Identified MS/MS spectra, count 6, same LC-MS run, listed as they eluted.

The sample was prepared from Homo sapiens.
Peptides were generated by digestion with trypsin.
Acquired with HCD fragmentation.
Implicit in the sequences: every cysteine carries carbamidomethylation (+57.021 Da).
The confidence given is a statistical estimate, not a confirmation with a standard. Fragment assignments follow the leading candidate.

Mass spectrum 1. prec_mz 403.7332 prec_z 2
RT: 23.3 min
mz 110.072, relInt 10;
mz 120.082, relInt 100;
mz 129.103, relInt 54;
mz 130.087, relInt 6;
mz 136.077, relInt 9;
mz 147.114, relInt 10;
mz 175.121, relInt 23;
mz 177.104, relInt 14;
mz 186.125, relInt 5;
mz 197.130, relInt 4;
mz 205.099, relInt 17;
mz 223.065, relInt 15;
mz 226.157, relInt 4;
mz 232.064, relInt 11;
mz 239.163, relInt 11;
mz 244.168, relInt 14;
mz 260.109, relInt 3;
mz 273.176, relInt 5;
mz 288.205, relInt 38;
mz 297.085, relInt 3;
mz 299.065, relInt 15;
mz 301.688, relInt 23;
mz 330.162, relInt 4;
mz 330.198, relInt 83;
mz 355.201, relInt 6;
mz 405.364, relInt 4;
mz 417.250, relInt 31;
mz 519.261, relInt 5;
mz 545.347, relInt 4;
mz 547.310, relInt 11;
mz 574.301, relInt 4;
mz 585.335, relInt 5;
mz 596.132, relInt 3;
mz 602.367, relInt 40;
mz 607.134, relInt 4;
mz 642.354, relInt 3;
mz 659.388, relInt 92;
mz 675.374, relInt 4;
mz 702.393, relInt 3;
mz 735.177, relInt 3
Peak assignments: y1+ +R (175.121) | y2+ +L (288.205) | y3+ +E (417.250) | y4+ +K (545.347) | y4++ (273.176) | y5+ +G (602.367) | y5++ (301.688) | y6+ +G (659.388) | y6++ (330.198) | b2+ +FG (205.099) | b5+ +GKE (519.261) | y5-NH3+ (585.335) | y6-NH3+ (642.354) | a2+ (177.104) | internal-GK (186.125) | immonium F (120.082)
Hits:
  FGGKELR: 99%
Theoretical neutral mass: 805.4446 Da

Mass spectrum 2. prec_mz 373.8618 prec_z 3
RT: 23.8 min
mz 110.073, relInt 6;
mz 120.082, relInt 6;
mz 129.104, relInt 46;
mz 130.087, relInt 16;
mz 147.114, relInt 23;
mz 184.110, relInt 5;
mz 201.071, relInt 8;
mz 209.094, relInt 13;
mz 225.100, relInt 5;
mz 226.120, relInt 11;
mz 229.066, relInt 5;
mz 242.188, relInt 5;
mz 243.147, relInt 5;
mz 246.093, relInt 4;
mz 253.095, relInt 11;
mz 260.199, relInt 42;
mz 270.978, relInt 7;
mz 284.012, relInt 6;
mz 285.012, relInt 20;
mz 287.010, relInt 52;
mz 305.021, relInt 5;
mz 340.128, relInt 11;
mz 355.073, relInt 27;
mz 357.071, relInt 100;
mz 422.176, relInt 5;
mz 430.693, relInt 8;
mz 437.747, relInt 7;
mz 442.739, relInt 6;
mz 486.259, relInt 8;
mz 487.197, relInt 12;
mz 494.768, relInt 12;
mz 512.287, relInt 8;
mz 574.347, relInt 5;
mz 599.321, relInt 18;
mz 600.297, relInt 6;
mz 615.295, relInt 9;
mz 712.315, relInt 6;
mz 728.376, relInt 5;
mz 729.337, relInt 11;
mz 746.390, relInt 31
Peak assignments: y1+ +K (147.114) | y2+ +L (260.199) | y4+ +HD (512.287) | y5+ +S (599.321) | y6+ +F (746.390) | y7++ +K (437.747) | y8++ +N (494.768) | b2+ +MN (246.093) | b7++ (430.693) | y1-H2O+ (129.104) | y1-NH3+ (130.087) | y2-H2O+ (242.188) | y6-H2O+ (728.376) | y8-NH3++ (486.259) | b2-NH3+ (229.066) | b7-NH3++ (422.176) | internal-SHD (340.128) | internal-FSHD (487.197) | immonium H (110.073) | immonium F (120.082)
Hits:
  MNKFSHDLK: 99%
Theoretical neutral mass: 1118.5543 Da

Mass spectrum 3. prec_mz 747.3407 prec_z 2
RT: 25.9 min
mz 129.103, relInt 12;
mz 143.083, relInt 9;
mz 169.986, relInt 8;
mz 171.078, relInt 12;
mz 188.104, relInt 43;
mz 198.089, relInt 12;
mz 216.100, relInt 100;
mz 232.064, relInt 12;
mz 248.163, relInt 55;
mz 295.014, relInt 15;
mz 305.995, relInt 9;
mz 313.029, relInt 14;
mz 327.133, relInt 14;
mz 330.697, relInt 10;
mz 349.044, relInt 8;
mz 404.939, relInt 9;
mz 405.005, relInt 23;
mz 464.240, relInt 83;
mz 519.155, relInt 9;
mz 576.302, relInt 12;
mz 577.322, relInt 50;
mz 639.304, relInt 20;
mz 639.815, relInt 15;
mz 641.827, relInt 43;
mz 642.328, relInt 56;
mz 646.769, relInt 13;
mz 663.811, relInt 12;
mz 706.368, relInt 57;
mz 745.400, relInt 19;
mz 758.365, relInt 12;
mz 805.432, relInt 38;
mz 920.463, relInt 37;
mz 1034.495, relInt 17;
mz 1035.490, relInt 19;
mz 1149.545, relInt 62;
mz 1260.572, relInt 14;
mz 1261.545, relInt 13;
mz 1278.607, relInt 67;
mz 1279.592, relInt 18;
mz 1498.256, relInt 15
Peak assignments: y2+ +TK (248.163) | y4+ +SE (464.240) | y5+ +I (577.322) | y6+ +E (706.368) | y7+ +V (805.432) | y8+ +D (920.463) | y9+ +N[Deamidated] (1035.490) | y10+ +N (1149.545) | b2+ +NT (216.100) | y1-H2O+ (129.103) | y11-H2O+ (1260.572) | y11-NH3+ (1261.545) | b2-H2O+ (198.089) | b3-H2O+ (327.133) | a2+ (188.104)
Hits:
  NTENN[Deamidated]DVEISETK: 90%
  NTEN[Deamidated]NDVEISETK: 10%
The peaks do not settle the modification site.
Theoretical neutral mass: 1492.6529 Da

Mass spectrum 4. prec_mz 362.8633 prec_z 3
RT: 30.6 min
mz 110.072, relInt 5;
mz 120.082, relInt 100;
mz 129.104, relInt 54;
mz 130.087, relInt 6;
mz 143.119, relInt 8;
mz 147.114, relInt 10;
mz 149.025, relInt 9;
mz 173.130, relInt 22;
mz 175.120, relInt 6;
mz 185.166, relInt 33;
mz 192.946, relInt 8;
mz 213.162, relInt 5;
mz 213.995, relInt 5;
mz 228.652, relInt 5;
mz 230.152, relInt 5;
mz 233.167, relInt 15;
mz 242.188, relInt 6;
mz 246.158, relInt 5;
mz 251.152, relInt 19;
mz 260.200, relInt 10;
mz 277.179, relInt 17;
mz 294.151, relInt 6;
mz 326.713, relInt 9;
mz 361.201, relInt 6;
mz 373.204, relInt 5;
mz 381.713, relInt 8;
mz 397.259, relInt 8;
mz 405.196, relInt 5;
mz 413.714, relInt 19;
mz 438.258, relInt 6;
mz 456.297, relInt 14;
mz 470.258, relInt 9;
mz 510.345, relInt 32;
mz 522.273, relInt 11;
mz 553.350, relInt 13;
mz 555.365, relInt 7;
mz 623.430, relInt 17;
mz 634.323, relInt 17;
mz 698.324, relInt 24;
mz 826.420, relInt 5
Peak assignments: y1+ +K (147.114) | y2+ +M[Oxidation] (294.151) | y5+ +FQE (698.324) | y6+ +K (826.420) | y6++ (413.714) | y7++ +I (470.258) | y1-H2O+ (129.104) | y1-NH3+ (130.087) | y2-CH4SO+ (230.152) | y5-CH4SO+ (634.323) | y6-CH4SO++ (381.713) | y6-NH3++ (405.196) | y7-CH4SO++ (438.258) | a2+ (233.167) | immonium F (120.082)
Hits:
  FIKFQEM[Oxidation]K: 99%
Theoretical neutral mass: 1085.5580 Da

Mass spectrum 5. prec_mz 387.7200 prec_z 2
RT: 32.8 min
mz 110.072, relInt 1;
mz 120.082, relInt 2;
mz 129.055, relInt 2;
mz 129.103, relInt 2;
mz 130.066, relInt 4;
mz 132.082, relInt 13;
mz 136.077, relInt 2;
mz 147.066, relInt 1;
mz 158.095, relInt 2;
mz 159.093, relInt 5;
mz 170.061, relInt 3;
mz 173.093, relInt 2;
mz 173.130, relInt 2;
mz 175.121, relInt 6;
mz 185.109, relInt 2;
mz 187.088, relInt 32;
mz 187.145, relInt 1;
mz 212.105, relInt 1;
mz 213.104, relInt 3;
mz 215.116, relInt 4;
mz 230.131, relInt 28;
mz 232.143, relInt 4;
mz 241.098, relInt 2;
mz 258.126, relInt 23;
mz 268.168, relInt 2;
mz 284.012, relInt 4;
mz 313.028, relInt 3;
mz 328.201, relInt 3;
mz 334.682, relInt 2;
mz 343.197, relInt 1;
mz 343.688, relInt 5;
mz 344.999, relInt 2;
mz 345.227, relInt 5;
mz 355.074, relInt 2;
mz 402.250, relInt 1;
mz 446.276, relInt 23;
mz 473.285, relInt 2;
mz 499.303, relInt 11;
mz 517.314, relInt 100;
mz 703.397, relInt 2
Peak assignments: y1+ +R (175.121) | y2+ +G (232.143) | y3+ +I (345.227) | y4+ +T (446.276) | y5+ +A (517.314) | y6+ +W (703.397) | b2+ +AW (258.126) | y1-NH3+ (158.095) | y2-NH3+ (215.116) | y3-NH3+ (328.201) | y5-H2O+ (499.303) | y6-H2O++ (343.197) | y6-NH3++ (343.688) | a2+ (230.131) | internal-AT (173.093) | immonium W (159.093)
Hits:
  AWATIGR: 99%
Theoretical neutral mass: 773.4184 Da

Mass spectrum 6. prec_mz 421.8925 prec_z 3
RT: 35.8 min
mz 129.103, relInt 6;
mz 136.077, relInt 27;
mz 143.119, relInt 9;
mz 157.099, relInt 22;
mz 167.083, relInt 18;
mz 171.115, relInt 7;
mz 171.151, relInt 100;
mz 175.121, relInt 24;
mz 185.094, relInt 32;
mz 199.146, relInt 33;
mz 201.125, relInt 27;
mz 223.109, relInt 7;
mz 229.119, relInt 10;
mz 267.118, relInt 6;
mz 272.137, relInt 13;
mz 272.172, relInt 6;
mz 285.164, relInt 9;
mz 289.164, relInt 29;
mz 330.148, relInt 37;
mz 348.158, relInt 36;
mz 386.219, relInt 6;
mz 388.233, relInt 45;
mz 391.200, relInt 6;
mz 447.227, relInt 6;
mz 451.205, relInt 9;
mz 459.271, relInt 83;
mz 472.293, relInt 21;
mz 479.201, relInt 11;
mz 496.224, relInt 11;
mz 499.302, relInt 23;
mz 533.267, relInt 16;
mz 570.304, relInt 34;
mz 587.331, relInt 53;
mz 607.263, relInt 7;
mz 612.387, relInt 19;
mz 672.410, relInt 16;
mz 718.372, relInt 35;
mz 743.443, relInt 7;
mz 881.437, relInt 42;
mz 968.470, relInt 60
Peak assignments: y1+ +R (175.121) | y2+ +N (289.164) | y3+ +V (388.233) | y4+ +A (459.271) | y5+ +Q (587.331) | y6+ +M (718.372) | y7+ +Y (881.437) | y8+ +S (968.470) | y9++ +P (533.267) | b2+ +VV (199.146) | y2-NH3+ (272.137) | y5-NH3+ (570.304) | a2+ (171.151) | internal-AV-CO (143.119) | internal-PS-CO (157.099) | internal-PS-H2O (167.083) | internal-AV (171.115) | internal-PS (185.094) | internal-PSY-H2O (330.148) | internal-PSY (348.158) | internal-VPSY (447.227) | internal-PSYM (479.201) | internal-PSYMQ (607.263) | immonium Y (136.077)
Hits:
  VVPSYMQAVNR: 99%
Theoretical neutral mass: 1262.6441 Da